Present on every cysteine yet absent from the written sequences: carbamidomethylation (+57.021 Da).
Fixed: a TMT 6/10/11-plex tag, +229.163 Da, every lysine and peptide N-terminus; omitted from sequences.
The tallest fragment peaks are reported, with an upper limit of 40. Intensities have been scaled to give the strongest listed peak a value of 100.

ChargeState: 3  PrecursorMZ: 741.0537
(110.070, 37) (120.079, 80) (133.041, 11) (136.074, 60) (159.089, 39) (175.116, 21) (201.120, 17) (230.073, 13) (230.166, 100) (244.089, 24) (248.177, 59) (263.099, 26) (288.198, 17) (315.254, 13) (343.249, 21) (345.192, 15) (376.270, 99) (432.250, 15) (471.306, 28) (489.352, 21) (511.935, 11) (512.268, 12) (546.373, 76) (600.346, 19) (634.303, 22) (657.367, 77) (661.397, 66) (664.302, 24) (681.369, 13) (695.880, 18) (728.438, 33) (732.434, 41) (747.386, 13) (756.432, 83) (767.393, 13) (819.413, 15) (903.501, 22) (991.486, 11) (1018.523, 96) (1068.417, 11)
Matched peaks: 376.270: y1 +K, 489.352: y2 +I, 546.373: y3 +G, 661.397: y4 +N[Deamidated], 732.434: y5 +A, 343.249: b1 +I, 471.306: b2 +Q, 600.346: b3 +E, 657.367: b4 +G, 756.432: b5 +V, 903.501: b6 +F, 1018.523: b7 +D, 315.254: a1, 728.438: a5, 230.073: internal N[Deamidated]N, 244.089: internal NE, 263.099: internal FD, 120.079: F immonium, 230.166: intact tag
Best candidate: IQEGVFDIN[Deamidated]NEAN[Deamidated]GIK (toss-up) / IQEGVFDINN[Deamidated]EAN[Deamidated]GIK (long shot)
Measured neutral mass: 2220.139 Da

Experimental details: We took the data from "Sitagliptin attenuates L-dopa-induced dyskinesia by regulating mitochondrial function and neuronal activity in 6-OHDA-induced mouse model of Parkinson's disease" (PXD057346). The specimen is from Mus musculus. Sample details: run type: fraction series; material: striatum; mixed conditions: vehicle + L-dopa and sitagliptin + L-dopa; fraction: fraction 07. Digestion was done with trypsin. The instrument in this experiment was Orbitrap Exploris 240; ions were fragmented by HCD.